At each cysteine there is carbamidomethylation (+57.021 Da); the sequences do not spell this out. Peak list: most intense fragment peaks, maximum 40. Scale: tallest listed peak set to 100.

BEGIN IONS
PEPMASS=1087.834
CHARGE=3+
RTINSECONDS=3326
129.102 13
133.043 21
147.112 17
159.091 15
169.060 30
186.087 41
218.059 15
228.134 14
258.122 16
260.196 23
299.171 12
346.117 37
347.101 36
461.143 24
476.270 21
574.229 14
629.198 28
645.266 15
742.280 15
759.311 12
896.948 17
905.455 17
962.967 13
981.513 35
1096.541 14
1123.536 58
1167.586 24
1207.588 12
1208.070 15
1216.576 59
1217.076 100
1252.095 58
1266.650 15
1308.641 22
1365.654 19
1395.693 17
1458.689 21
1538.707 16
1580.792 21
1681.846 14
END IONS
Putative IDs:
#1 GQCGENLAWASYDQTGKEVADRWYSEIK [firm, 99%]
Modified residues: only the fixed ones
Calculated mass: 3260.4833 Da
Intensity explained: 96%
Backbone bonds with an ion: 19 of 27
Source protein: Golgi-associated plant pathogenesis-related protein 1 (GLIPR2, Q9H4G4)
Position in protein: 61-88
Fragment ions: 1217.08: y20++ 13C, 1216.58: y20++, 1252.10: y21++, 1123.54: y19++, 186.09: b2, 346.12: b3, 347.10: internal CGE, 981.51: y7, 169.06: b2-NH3, 629.20: b6-NH3, 1167.59: y9, 461.14: internal CGEN, 260.20: y2, 1308.64: y22++, 1458.69: y25++, 1580.79: y13, 476.27: y4, 133.04: imm. C(cam), 1365.65: y23++, 147.11: y1, 896.95: y15-NH3++, 1395.69: y11, 905.46: y15++, 1538.71: y26++, 258.12: internal AW, 742.28: b7-NH3, 218.06: internal CG, 1266.65: y10, 1208.07: y20-NH3++, 159.09: imm. W, 1681.85: y14, 228.13: internal NL, 1096.54: y8, 962.97: y16++, 129.10: y1-H2O, 299.17: internal NLA, 759.31: b7

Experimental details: The biological source of the sample is Homo sapiens. Experimental condition: clinical group: histologically normal; time: fetal; material: heart; extract: basic reversed-phase peptide fractionation; method: basic reversed-phase fractionation, LTQ Orbitrap Elite; fraction: 02. Enzyme used for proteolysis: trypsin. Ions fragmented via HCD.